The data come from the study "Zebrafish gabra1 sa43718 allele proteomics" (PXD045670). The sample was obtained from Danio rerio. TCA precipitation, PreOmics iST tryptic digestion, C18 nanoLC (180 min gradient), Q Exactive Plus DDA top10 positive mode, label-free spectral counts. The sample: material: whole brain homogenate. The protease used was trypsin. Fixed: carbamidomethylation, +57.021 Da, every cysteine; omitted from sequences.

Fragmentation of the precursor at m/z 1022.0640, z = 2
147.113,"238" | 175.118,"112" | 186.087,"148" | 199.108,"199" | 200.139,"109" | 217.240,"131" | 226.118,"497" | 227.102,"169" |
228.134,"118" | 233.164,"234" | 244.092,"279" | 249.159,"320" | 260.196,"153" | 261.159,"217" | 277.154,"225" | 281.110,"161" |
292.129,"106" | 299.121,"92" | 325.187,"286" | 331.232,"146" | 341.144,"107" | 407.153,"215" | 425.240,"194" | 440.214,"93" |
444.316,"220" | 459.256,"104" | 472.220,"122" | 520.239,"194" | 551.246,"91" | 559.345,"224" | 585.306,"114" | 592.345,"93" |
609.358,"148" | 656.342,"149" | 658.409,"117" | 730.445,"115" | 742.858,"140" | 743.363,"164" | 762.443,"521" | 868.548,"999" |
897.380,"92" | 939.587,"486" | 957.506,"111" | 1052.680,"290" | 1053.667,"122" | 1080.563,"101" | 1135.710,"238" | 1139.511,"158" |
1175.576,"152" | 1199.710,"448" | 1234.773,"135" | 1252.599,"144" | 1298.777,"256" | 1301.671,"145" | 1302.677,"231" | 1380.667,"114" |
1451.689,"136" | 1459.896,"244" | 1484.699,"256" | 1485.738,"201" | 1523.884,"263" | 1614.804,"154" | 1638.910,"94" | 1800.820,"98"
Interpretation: IYQDPQVM[Oxidation]LAPLVDIALK (0.99)
Error: +0.6 ppm
Share of listed intensity explained: 66%
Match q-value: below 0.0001
From protein: Phosphoglucomutase-1 (pgm1, Q7SXW7)
Protein positions: 527-544
Precursor neutral mass: 2042.113 Da
Residues whose order the peaks leave open: I1-Y2, P5-Q6, P11-L12
Fragment annotation: 147.113 [y1], 200.139 [int(QV-CO)], 226.118 [int(PQ)], 228.134 [int(QV)], 244.092 [int(QD)], 249.159 [a2], 260.196 [y2], 277.154 [b2], 292.129 [int(YQ)], 325.187 [int(PQV)], 331.232 [y3], 341.144 [int(QDP)], 407.153 [int(YQD)], 425.240 [int(PLVD)], 440.214 [int(DPQV)], 444.316 [y4], 472.220 [int(PQVM[Oxidation])], 520.239 [b4], 559.345 [y5], 585.306 [int(PQVM[Oxidation]L)], 609.358 [int(PLVDIA)], 656.342 [int(PQVM[Oxidation]LA)], 658.409 [y6], 730.445 [y14-CH4SO²⁺], 762.443 [y14²⁺], 868.548 [y8], 939.587 [y9], 1052.680 [y10], 1135.710 [y11-CH4SO], 1175.576 [b10], 1199.710 [y11], 1234.773 [y12-CH4SO], 1298.777 [y12], 1523.884 [y14], 1638.910 [y15]